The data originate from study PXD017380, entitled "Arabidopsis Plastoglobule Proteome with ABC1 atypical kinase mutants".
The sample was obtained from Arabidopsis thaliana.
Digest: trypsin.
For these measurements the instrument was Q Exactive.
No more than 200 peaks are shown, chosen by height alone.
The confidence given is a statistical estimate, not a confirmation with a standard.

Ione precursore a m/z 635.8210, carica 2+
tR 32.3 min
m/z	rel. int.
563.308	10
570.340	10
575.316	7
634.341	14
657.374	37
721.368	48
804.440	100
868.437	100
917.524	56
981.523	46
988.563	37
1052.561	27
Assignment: M[+15.9949]AAIFSAAVM[+15.9949]AR (probable)
Chemical formula: C54H91N15O16S2
Calculated mass: 1269.6210 Da
Precursor mass error: +5.1 ppm
Cleavages seen: 4 of 11
Neutral mass: 1269.627 Da
Residues the ladder does not order: M1-A2, S6-R12
Peak labels: 721.37 -> y7, 868.44 -> y8, 981.52 -> y9, 1052.56 -> y10, 570.34 -> y6-CH4SO, 657.37 -> y7-CH4SO, 804.44 -> y8-CH4SO, 917.52 -> y9-CH4SO, 988.56 -> y10-CH4SO